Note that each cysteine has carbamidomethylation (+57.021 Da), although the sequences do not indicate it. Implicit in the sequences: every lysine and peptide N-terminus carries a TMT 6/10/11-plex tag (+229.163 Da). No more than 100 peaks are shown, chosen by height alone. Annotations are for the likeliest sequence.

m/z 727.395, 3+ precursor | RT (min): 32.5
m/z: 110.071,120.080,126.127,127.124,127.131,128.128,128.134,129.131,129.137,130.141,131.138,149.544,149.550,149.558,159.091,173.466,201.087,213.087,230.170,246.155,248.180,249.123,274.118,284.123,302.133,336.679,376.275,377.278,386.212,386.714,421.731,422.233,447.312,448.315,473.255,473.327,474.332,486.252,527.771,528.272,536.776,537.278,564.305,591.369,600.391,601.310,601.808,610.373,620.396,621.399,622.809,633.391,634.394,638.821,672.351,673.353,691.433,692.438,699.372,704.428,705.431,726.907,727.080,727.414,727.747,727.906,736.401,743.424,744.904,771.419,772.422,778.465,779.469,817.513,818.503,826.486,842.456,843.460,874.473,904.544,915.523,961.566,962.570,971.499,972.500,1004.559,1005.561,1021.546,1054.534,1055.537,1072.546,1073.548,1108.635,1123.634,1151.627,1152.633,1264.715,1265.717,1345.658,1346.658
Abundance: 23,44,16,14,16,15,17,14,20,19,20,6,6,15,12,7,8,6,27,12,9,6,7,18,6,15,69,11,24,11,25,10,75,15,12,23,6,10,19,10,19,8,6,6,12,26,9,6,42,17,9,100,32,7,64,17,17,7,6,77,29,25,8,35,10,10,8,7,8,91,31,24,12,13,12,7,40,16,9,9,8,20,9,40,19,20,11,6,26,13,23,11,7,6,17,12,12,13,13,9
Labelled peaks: y3 = 633.391 | b6 = 771.419 | y4 = 704.428 | y2 = 447.312 | y1 = 376.275 | b5 = 672.351 | F immonium = 120.080 | b8 = 971.499 | b7 = 842.456 | y3 isotope = 634.394 | b6 isotope = 772.422 | y4 isotope = 705.431 | whole tag = 230.170 | b4 = 601.310 | b9-H2O = 1054.534 | b9 = 1072.546 | reporter ion = 131.138 | reporter ion = 129.137 | y7 = 961.566 | b8 isotope = 972.500 | reporter ion = 130.141 | internal AET-H2O = 284.123 | b5 isotope = 673.353 | reporter ion = 128.134 | reporter ion = 127.131 | reporter ion = 126.127 | b7 isotope = 843.460 | reporter ion = 128.128 | y2 isotope = 448.315 | reporter ion = 129.131 | reporter ion = 127.124 | b9-H2O isotope = 1055.537 | b12-H2O = 1345.658 | y5 = 817.513 | b3 = 473.255 | W immonium = 159.091 | b9 isotope = 1073.548 | y1 isotope = 377.278 | y7 isotope = 962.570 | b12-H2O isotope = 1346.658 | y6 = 904.544 | internal AE = 201.087 | a6 = 743.424 | y8 = 1108.635 | internal TF = 249.123 | internal AET = 302.133
Peptide: AGDQAVAETFGSLAWAK
Reliability: 99%
Intensity explained: 64%
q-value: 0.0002
Protein: SET domain-containing protein (CTHT_0008940, G0S069)
Position in protein: 30-46
Residues whose order the peaks leave open: A1-D3

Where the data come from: Sample from Thermochaetoides thermophila. The proteins had been digested by trypsin. Note that the data were acquired on Q Exactive Plus with HCD fragmentation.